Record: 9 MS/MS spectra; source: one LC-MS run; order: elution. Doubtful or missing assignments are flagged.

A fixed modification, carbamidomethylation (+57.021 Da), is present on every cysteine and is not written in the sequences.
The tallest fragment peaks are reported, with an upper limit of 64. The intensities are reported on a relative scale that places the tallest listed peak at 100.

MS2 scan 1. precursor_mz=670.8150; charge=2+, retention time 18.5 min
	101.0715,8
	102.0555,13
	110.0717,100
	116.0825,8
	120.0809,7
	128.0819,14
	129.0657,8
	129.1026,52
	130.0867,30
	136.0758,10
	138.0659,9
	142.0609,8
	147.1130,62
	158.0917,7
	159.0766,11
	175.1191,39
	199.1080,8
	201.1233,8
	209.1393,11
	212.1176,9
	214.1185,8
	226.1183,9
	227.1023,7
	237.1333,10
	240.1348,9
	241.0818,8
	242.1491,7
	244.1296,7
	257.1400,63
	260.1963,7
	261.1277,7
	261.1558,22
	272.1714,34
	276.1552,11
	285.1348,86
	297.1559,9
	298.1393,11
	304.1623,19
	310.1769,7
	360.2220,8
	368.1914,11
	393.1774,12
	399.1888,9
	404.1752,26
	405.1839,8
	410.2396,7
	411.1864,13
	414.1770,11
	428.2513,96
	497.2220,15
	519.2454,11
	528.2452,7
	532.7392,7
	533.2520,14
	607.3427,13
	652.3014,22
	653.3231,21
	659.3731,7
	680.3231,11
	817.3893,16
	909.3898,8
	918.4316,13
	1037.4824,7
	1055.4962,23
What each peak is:
| m/z | ion |
|---|---|
| 147.1130 | y1 +K |
| 276.1552 | y2 +E |
| 533.2520 | y5 +EGA |
| 680.3231 | y6 +F |
| 817.3893 | y7 +H |
| 918.4316 | y8 +T |
| 1055.4962 | y9 +H |
| 528.2452 | y9 2+ |
| 285.1348 | b2 +HF |
| 497.2220 | b8 2+ |
| 532.7392 | b9 2+ +A |
| 129.1026 | y1-H2O |
| 130.0867 | y1-NH3 |
| 1037.4824 | y9-H2O |
| 519.2454 | y9-H2O 2+ |
| 404.1752 | b3-H2O |
| 257.1400 | a2 |
| 101.0715 | int(GA-CO) |
| 129.0657 | int(GA) |
| 414.1770 | int(HFE) |
| 102.0555 | imm. E |
| 110.0717 | imm. H |
| 120.0809 | imm. F |
Suggested sequence: HFHTHFEGAEK with an M+1 precursor
Certainty: 99%
Modifications: none

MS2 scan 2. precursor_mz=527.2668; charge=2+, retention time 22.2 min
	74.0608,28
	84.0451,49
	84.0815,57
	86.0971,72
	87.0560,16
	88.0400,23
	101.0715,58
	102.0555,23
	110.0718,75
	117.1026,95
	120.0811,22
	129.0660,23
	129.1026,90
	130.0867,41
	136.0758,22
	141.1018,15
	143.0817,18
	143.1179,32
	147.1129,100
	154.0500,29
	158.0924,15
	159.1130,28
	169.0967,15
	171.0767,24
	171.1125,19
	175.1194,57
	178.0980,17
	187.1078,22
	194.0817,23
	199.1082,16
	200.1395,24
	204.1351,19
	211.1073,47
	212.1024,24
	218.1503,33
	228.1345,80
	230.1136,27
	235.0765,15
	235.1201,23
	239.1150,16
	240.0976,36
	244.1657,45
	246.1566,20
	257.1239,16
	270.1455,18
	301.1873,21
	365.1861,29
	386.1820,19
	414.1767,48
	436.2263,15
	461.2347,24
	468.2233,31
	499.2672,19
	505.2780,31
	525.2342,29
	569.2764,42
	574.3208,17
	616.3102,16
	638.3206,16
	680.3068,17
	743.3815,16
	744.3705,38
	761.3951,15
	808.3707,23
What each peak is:
| m/z | ion |
|---|---|
| 147.1129 | y1 +K |
| 218.1503 | y2 +A |
| 365.1861 | y3 +M[Oxidation] |
| 569.2764 | y5 +GF |
| 228.1345 | b2 +VQ |
| 129.1026 | y1-H2O |
| 130.0867 | y1-NH3 |
| 301.1873 | y3-CH4SO |
| 505.2780 | y5-CH4SO |
| 680.3068 | y6-NH3 |
| 761.3951 | y7-CH4SO |
| 808.3707 | y7-NH3 |
| 211.1073 | b2-NH3 |
| 200.1395 | a2 |
| 84.0451 | imm. Q-NH3 |
| 84.0815 | imm. K-NH3 |
| 101.0715 | imm. Q |
| 120.0811 | imm. F |
Suggested sequence: VQQQGFM[Oxidation]AK with an M+1 precursor
Certainty: 99%
Modifications: oxidation on M7

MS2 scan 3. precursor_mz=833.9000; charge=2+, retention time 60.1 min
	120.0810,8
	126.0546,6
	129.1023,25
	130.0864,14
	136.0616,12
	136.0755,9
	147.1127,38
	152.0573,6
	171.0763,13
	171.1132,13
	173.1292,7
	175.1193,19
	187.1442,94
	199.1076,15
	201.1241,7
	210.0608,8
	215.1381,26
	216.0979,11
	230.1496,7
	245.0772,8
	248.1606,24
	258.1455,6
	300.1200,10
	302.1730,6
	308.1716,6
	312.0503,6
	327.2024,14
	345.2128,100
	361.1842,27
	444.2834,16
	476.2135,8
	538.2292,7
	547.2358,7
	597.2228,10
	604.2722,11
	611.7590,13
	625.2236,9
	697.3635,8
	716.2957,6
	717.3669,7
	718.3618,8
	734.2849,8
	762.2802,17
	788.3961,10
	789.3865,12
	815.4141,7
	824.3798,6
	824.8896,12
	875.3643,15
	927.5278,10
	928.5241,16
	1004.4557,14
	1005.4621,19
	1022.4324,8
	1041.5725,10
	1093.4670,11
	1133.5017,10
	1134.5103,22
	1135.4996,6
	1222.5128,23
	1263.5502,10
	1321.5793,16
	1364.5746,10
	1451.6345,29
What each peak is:
| m/z | ion |
|---|---|
| 147.1127 | y1 +K |
| 248.1606 | y2 +T |
| 345.2128 | y3 +P |
| 444.2834 | y4 +V |
| 1041.5725 | y9 |
| 245.0772 | b2 +ED |
| 625.2236 | b5 +ENH |
| 762.2802 | b6 +H |
| 875.3643 | b7 +I |
| 1022.4324 | b8 +F |
| 1093.4670 | b9 +A |
| 547.2358 | b9 2+ |
| 1222.5128 | b10 +E |
| 611.7590 | b10 2+ |
| 1321.5793 | b11 +V |
| 129.1023 | y1-H2O |
| 130.0864 | y1-NH3 |
| 230.1496 | y2-H2O |
| 327.2024 | y3-H2O |
| 538.2292 | b9-H2O 2+ |
| 597.2228 | a5 |
| 734.2849 | a6 |
| 824.8896 | precursor-NH3 2+ |
| 120.0810 | imm. F |
Suggested sequence: EDENHHIFAEVPTK with an M+1 precursor
Certainty: 99%
Modifications: none

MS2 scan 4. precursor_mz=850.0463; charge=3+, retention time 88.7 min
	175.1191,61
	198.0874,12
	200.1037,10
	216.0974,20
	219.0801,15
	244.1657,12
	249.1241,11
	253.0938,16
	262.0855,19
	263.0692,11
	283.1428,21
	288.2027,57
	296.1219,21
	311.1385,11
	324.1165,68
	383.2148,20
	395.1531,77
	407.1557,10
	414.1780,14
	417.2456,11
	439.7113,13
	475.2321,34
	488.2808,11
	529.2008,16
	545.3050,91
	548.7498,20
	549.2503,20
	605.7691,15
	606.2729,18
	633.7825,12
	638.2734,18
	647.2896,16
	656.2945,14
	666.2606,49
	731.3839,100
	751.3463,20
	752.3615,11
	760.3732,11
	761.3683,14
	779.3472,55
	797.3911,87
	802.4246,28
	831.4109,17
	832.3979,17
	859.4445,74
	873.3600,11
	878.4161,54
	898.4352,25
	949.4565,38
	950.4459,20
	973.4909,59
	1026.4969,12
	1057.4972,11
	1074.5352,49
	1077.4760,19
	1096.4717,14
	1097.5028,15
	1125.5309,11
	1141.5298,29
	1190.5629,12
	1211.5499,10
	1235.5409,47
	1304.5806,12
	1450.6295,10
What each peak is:
| m/z | ion |
|---|---|
| 175.1191 | y1 +R |
| 288.2027 | y2 +I |
| 417.2456 | y3 +E |
| 488.2808 | y4 +A |
| 545.3050 | y5 +G |
| 731.3839 | y6 +W |
| 802.4246 | y7 +A |
| 859.4445 | y8 +G |
| 1235.5409 | y11 +CTN[Deamidated] |
| 1450.6295 | y13 +NT |
| 414.1780 | b3 +FEH |
| 529.2008 | b4 +D |
| 666.2606 | b5 +H |
| 779.3472 | b6 +I |
| 878.4161 | b7 +V |
| 439.7113 | b7 2+ |
| 949.4565 | b8 +A |
| 475.2321 | b8 2+ |
| 548.7498 | b9 2+ +M[Oxidation] |
| 605.7691 | b10 2+ +N |
| 656.2945 | b11 2+ +T |
| 1057.4972 | y10-H2O |
| 647.2896 | b11-H2O 2+ |
| 249.1241 | a2 |
| 198.0874 | int(NT-H2O) |
| 216.0974 | int(NT) |
| 219.0801 | int(AM[Oxidation]) |
| 253.0938 | int(HD) |
| 262.0855 | int(M[Oxidation]N) |
| 549.2503 | b9 2+ iso1 |
| 606.2729 | b10 2+ iso1 |
Suggested sequence: FEHDHIVAM[Oxidation]NTCTN[Deamidated]GAWGAEIR with an M+2 precursor
Certainty: 50%
Other candidates: FEHDHIVAM[Oxidation]NTCTNGAWGAEIR with an M+3 precursor [25%]; FEHDHIVAM[Oxidation]N[Deamidated]TCTNGAWGAEIR with an M+2 precursor [15%]

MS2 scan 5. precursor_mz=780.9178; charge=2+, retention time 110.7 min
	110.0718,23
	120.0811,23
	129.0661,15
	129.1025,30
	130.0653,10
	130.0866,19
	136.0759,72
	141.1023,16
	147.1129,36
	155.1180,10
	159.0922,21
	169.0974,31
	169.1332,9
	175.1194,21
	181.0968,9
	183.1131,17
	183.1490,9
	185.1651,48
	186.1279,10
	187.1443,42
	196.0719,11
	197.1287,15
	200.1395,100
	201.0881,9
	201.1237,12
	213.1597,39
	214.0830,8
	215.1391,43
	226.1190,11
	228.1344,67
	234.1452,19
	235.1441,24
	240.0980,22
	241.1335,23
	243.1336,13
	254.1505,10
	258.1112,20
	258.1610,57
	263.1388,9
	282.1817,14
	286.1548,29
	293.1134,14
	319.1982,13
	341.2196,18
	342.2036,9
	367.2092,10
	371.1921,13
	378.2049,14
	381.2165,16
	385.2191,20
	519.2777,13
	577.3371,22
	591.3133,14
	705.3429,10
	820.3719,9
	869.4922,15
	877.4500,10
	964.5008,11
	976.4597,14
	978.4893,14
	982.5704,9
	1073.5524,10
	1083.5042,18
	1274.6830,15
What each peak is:
| m/z | ion |
|---|---|
| 147.1129 | y1 +K |
| 385.2191 | y3 +HT |
| 869.4922 | y8 |
| 982.5704 | y9 +L |
| 1274.6830 | y11 +YE |
| 286.1548 | b2 +WV |
| 129.1025 | y1-H2O |
| 130.0866 | y1-NH3 |
| 367.2092 | y3-H2O |
| 258.1610 | a2 |
| 110.0718 | imm. H |
| 136.0759 | imm. Y |
| 159.0922 | imm. W |
Suggested sequence: WVYELATQAIHTK with an M+1 precursor
Certainty: 65%

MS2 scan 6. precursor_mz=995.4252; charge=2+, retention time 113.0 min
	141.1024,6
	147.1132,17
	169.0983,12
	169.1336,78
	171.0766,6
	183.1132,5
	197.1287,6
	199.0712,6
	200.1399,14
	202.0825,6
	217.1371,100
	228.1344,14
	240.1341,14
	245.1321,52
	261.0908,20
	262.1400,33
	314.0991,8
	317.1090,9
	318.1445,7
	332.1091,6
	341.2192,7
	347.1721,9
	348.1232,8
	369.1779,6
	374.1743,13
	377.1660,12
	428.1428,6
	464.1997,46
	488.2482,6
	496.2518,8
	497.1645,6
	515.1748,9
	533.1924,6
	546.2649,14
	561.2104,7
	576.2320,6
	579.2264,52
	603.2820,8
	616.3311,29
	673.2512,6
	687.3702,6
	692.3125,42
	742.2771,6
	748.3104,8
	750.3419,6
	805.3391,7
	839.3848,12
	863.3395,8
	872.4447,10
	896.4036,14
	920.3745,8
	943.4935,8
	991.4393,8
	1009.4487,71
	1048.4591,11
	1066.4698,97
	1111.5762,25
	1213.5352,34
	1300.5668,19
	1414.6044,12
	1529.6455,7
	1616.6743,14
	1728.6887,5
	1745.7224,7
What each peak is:
| m/z | ion |
|---|---|
| 147.1132 | y1 +K |
| 262.1400 | y2 +D |
| 377.1660 | y3 +D |
| 464.1997 | y4 +S |
| 579.2264 | y5 +D |
| 692.3125 | y6 +L |
| 839.3848 | y7 +F |
| 896.4036 | y8 +G |
| 1009.4487 | y9 +P[Oxidation] |
| 1066.4698 | y10 +G |
| 1213.5352 | y11 +F |
| 1300.5668 | y12 +S |
| 1414.6044 | y13 +N |
| 1529.6455 | y14 +D |
| 1616.6743 | y15 +S |
| 1745.7224 | y16 +E |
| 245.1321 | b2 +LM |
| 374.1743 | b3 +E |
| 576.2320 | b5 +SD |
| 1728.6887 | b16 |
| 561.2104 | y5-H2O |
| 991.4393 | y9-H2O |
| 1048.4591 | y10-H2O |
| 673.2512 | b6-NH3 |
| 217.1371 | a2 |
| 171.0766 | int(GP[Oxidation]) |
| 202.0825 | int(NS) |
| 261.0908 | int(ME) |
| 314.0991 | int(ESD-H2O) |
| 317.1090 | int(SDN) |
| 318.1445 | int(FGP[Oxidation]) |
| 332.1091 | int(ESD) |
| 348.1232 | int(MES) |
Suggested sequence: LMESDNSFGP[Oxidation]GFLDSDDK
Certainty: 90%
Modifications: oxidation on P10

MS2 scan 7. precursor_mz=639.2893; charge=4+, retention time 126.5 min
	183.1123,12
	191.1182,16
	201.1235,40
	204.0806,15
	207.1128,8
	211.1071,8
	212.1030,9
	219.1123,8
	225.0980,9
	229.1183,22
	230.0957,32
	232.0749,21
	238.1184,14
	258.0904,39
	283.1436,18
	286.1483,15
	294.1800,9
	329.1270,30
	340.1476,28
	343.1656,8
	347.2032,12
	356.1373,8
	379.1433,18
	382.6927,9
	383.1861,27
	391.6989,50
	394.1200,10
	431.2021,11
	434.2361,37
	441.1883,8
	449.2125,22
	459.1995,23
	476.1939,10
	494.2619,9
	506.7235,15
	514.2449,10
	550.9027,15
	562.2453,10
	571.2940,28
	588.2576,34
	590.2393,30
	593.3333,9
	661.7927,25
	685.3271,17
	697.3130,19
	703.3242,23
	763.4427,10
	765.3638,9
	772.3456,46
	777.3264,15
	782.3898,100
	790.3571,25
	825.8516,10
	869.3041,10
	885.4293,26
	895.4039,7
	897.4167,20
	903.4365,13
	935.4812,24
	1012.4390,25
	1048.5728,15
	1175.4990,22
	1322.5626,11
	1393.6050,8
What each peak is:
| m/z | ion |
|---|---|
| 347.2032 | y3 +ATR |
| 434.2361 | y4 +S |
| 571.2940 | y5 +H |
| 286.1483 | y5 2+ |
| 685.3271 | y6 +N |
| 229.1183 | y6 3+ |
| 782.3898 | y7 +P |
| 391.6989 | y7 2+ |
| 897.4167 | y8 +D |
| 449.2125 | y8 2+ |
| 1012.4390 | y9 +D |
| 506.7235 | y9 2+ |
| 1175.4990 | y10 +Y |
| 588.2576 | y10 2+ |
| 1322.5626 | y11 +F |
| 661.7927 | y11 2+ |
| 1393.6050 | y12 +A |
| 697.3130 | y12 2+ |
| 777.3264 | y13 2+ +C |
| 825.8516 | y14 2+ +P |
| 550.9027 | y14 3+ |
| 459.1995 | b4 |
| 590.2393 | b5 +M |
| 703.3242 | b6 +L |
| 790.3571 | b7 +S |
| 903.4365 | b8 +L |
| 765.3638 | y7-NH3 |
| 382.6927 | y7-H2O 2+ |
| 383.1861 | y7-NH3 2+ |
| 441.1883 | b4-H2O |
| 772.3456 | b7-H2O |
| 885.4293 | b8-H2O |
| 207.1128 | a2 |
| 431.2021 | a4 |
| 562.2453 | a5 |
| 183.1123 | int(LS-H2O) |
| 191.1182 | int(AF-CO) |
| 201.1235 | int(LS) |
| 204.0806 | int(CA-CO) |
| 212.1030 | int(PN) |
| 219.1123 | int(AF) |
| 225.0980 | int(SH) |
| 230.0957 | int(PC-CO) |
| 232.0749 | int(CA) |
| 258.0904 | int(PC) |
| 329.1270 | int(PCA) |
| 356.1373 | int(SHM) |
| 379.1433 | int(CAF) |
| 476.1939 | int(PCAF) |
Suggested sequence: SFSHMLSLPCAFYDDPNHSATR with an M+1 precursor
Certainty: 99%
Modifications: only the fixed ones

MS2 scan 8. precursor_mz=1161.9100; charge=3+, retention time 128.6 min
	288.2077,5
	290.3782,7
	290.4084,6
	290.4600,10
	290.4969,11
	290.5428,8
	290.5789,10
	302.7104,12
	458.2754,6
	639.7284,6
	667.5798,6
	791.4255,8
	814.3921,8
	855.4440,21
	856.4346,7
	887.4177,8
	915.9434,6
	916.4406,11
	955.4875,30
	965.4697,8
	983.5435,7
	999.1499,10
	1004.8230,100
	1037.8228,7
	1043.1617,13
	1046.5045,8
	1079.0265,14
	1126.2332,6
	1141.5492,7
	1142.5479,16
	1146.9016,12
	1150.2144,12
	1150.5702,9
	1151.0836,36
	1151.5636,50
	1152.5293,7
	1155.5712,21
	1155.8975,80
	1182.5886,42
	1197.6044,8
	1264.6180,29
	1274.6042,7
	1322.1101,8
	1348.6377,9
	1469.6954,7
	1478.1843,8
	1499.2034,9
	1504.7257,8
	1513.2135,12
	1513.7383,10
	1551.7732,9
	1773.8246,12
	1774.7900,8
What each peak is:
| m/z | ion |
|---|---|
| 458.2754 | y4 |
| 1182.5886 | y11 |
| 1773.8246 | y17 |
| 887.4177 | y17 2+ |
| 965.4697 | y18 2+ +R |
| 1079.0265 | y20 2+ +LN |
| 1264.6180 | y23 2+ +LEE |
| 1322.1101 | y24 2+ +D |
| 1043.1617 | y28 3+ |
| 955.4875 | b8 |
| 1197.6044 | b10 +LE |
| 855.4440 | b14 2+ |
| 1151.0836 | b20 2+ |
| 1513.2135 | b27 2+ |
| 1142.5479 | b20-NH3 2+ |
| 1504.7257 | b27-NH3 2+ |
| 1155.5712 | precursor-H2O 3+ |
| 1155.8975 | precursor-NH3 3+ |
Suggested sequence: LLEDVRNDLEELNRPGHNADTFYAGNAPVSR with an M+1 precursor
Certainty: 90%
Modifications: none

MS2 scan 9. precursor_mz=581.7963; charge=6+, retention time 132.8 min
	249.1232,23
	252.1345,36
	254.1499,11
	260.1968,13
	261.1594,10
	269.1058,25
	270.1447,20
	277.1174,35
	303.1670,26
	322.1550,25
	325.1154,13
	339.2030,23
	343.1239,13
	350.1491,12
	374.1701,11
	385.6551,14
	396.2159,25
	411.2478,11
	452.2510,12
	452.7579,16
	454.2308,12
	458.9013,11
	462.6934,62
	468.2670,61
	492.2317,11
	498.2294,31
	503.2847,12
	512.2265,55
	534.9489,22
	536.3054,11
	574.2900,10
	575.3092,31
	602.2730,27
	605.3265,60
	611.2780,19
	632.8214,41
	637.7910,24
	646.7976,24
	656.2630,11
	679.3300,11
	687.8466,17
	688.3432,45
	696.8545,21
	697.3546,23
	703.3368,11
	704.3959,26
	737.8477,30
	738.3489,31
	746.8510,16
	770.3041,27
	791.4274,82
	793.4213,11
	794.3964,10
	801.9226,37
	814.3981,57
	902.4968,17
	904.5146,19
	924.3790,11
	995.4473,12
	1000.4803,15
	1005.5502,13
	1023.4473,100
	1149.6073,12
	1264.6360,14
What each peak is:
| m/z | ion |
|---|---|
| 411.2478 | y3 +HVR |
| 468.2670 | y4 +G |
| 605.3265 | y5 +H |
| 303.1670 | y5 2+ |
| 704.3959 | y6 +V |
| 791.4274 | y7 +S |
| 396.2159 | y7 2+ |
| 904.5146 | y8 +I |
| 452.7579 | y8 2+ |
| 1005.5502 | y9 +T |
| 503.2847 | y9 2+ |
| 1149.6073 | y11 +GS |
| 575.3092 | y11 2+ |
| 1264.6360 | y12 +D |
| 632.8214 | y12 2+ |
| 696.8545 | y13 2+ +Q |
| 801.9226 | y15 2+ +PL |
| 534.9489 | y15 3+ |
| 269.1058 | b2 +MH |
| 656.2630 | b5 +SYH |
| 770.3041 | b6 +N |
| 385.6551 | b6 2+ |
| 924.3790 | b8 +PG |
| 462.6934 | b8 2+ |
| 1023.4473 | b9 +V |
| 512.2265 | b9 2+ |
| 374.1701 | b10 3+ +P |
| 611.2780 | b11 2+ +T |
| 646.7976 | b12 2+ +A |
| 703.3368 | b13 2+ +L |
| 746.8510 | b14 2+ +S |
| 687.8466 | y13-H2O 2+ |
| 688.3432 | y13-NH3 2+ |
| 602.2730 | b11-H2O 2+ |
| 637.7910 | b12-H2O 2+ |
| 737.8477 | b14-H2O 2+ |
| 738.3489 | b14-NH3 2+ |
| 794.3964 | b15-H2O 2+ |
| 995.4473 | a9 |
| 249.1232 | int(FE-CO) |
| 252.1345 | int(PTA-H2O) |
| 254.1499 | int(PGV) |
| 261.1594 | int(IF) |
| 270.1447 | int(PTA) |
| 277.1174 | int(FE) |
| 339.2030 | int(PLQ) |
| 452.2510 | int(PGVPT) |
| 454.2308 | int(PLQD) |
| 697.3546 | y13 2+ iso1 |
Suggested sequence: MHSYHNPGVPTALSIFEPLQDGSTISVHGHVR with an M+2 precursor
Certainty: 99%
Modifications: none

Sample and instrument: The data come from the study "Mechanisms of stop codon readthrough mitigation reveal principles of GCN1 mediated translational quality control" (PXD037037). The study's record names Caenorhabditis elegans and Homo sapiens. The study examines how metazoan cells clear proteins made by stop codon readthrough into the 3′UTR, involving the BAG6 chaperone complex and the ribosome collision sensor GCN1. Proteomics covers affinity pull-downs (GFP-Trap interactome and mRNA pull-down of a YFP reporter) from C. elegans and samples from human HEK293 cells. Worm lysates were used for GFP-Trap or UV-crosslinked biotinylated-probe mRNA pull-down. Bound proteins were digested on-bead with the iST kit (trypsin) and measured label-free on a Q Exactive HF. Protease: trypsin. MS2 spectra: HCD, acquired on Q Exactive HF.